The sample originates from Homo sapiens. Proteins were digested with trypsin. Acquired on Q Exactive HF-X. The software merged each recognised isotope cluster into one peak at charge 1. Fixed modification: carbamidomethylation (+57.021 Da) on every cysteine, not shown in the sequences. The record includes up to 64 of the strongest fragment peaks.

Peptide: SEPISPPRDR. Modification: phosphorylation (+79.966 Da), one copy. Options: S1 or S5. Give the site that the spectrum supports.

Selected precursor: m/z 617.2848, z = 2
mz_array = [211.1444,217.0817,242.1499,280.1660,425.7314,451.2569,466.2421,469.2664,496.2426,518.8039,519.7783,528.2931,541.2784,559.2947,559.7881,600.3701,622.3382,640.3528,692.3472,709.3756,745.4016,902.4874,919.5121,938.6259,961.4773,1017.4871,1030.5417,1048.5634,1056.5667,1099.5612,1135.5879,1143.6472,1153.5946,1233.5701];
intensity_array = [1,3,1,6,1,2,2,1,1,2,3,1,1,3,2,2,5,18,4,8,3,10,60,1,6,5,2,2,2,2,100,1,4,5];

The ion evidence from b2 at 217.0817 and y8 at 1017.4871 matches a modified S5 and not a modification on S1. S5 carries the modification: SEPIS[+79.9663]PPRDR.

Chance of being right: 99%
What each peak is:
* 217.0817 = b2
* 466.2421 = PPRD internal
* 496.2426 = b5-H3PO4
* 622.3382 = y5-H2O
* 640.3528 = y5
* 709.3756 = y6-H3PO4
* 919.5121 = y8-H3PO4
* 961.4773 = b9-H3PO4
* 1017.4871 = y8
* 1048.5634 = y9-H3PO4
* 1233.5701 = precursor